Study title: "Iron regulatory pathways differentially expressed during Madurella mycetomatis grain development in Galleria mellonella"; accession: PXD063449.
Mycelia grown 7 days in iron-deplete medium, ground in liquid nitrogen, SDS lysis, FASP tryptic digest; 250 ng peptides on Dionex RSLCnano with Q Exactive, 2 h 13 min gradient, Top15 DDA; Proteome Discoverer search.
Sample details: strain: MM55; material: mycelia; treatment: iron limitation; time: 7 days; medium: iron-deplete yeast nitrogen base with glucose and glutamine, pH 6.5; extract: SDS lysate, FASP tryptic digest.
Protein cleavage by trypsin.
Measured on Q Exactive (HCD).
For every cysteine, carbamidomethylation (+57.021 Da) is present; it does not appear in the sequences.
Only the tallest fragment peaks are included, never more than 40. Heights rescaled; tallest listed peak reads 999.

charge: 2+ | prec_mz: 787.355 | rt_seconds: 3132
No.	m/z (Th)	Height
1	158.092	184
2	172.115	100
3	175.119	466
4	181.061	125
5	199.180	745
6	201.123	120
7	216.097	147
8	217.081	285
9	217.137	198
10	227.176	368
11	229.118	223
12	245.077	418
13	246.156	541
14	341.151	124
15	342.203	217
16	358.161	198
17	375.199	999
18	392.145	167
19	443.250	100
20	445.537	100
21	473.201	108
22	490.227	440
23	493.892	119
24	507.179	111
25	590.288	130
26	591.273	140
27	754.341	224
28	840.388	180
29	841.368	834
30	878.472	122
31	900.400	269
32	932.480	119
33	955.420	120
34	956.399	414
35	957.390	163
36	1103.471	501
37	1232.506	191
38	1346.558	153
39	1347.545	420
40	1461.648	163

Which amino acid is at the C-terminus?
Arginine (R).

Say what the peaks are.
175.119 y1
246.156 y2
375.199 y3
490.227 y4
591.273 y5
754.341 y6
841.368 y7
956.399 y8
1103.471 y9
1232.506 y10
1347.545 y11
227.176 b2
342.203 b3
158.092 y1-NH3
473.201 y4-NH3
199.180 a2
201.123 LD-CO internal
217.081 TN(deam) internal
229.118 LD internal
245.077 DE internal
358.161 LDE internal
392.145 DEF internal

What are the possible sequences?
{"LLDEFDSYTN(deam)EAR": "99%"}

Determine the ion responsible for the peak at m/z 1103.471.
It is y9 at m/z 1103.471: the last 9 residues (FDSYTNEAR), charge 1+.